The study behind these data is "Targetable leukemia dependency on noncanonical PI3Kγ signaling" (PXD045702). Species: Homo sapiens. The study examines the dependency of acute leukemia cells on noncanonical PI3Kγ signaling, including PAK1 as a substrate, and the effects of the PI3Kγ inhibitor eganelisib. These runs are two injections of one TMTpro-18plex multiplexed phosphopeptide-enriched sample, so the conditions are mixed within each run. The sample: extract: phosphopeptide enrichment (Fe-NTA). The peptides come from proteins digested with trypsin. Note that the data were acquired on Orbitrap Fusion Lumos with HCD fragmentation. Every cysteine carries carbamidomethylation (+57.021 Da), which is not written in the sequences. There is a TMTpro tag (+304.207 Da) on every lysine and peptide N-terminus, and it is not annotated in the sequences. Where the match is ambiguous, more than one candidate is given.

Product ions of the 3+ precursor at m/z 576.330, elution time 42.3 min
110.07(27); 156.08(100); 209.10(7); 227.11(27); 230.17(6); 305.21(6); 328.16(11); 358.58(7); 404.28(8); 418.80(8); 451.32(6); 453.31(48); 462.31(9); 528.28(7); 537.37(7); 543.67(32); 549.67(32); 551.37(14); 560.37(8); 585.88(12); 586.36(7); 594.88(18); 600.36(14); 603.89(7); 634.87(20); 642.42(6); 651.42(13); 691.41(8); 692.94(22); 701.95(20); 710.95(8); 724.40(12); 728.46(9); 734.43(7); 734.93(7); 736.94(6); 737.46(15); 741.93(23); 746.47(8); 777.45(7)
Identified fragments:
- y1+ +H, 156.08
- y2+ +A, 227.11
- y3+ +T, 328.16
- y5+ +SL, 528.28
- y7+ +PV, 724.40
- b1+ +V, 404.28
- b2++ +K, 418.80
- b5++ +S[+79.9663]PV, 600.36
- y2-H2O+, 209.10
- b3-H3PO4++, 453.31
- b5-H3PO4++, 551.37
- b6-H3PO4++, 594.88
- b6-H2O++, 634.87
- b7-H3PO4++, 651.42
- b7-H2O++, 691.41
- b8-H3PO4++, 701.95
- b8-H2O++, 741.93
- b9-H3PO4++, 737.46
- b9-H2O++, 777.45
- precursor-H3PO4+++, 543.67
- Imm-H, 110.07
- whole tag, 305.21
Peptide: VKS[+79.9663]PVSLTAH (confidence 99%)
PTMs: phosphorylation on S3 | Calculated monoisotopic mass: 1725.9676 Da | From protein: Retinoblastoma-like protein 1 (RBL1, P28749) | Residues: 747-756 | Organism: Homo sapiens | Measured neutral mass: 1725.968 Da | Peptide ends: one end was not made by the enzyme | Order taken from the database: P4-V5, S6-L7